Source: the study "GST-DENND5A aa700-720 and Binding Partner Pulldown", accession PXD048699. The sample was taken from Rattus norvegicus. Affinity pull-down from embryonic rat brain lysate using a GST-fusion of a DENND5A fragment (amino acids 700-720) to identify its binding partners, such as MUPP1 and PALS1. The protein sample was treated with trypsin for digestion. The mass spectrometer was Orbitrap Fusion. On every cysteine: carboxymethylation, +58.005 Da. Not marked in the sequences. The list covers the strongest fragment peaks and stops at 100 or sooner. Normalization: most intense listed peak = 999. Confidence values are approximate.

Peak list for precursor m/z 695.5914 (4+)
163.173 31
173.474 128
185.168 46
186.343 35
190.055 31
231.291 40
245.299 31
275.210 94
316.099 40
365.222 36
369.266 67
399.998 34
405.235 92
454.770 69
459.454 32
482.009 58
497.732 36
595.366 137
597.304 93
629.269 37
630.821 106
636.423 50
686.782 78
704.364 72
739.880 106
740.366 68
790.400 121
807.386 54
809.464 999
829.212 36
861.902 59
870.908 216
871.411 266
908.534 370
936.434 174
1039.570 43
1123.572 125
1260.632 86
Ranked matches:
- LVRPEVDVMCTAFHDNEETFLKK (strong, 90%)
Mods: only the fixed ones | Calculated mass: 2778.3357 Da | Precursor mass error: +0.3 ppm | Bonds covered: 12 of 22 | Protein: Albumin (ALB, P02768) | Order not shown by the fragments: L1-R3, P4-E5, V6-D7, D15-E18, T19-L21
Peaks accounted for:
275.210	y(2) +KK
636.423	y(5) +TFL
1123.572	y(9)
1260.632	y(10) +H
630.821	y(10)^2
704.364	y(11)^2 +F
739.880	y(12)^2 +A
790.400	y(13)^2 +T
870.908	y(14)^2 +C
936.434	y(15)^2 +M
369.266	b(3) +LVR
595.366	b(5) +PE
809.464	b(7) +VD
405.235	b(7)^2
908.534	b(8) +V
454.770	b(8)^2
1039.570	b(9) +M
861.902	y(14)-H2O^2
185.168	a(2)
871.411	y(14)^2 M+1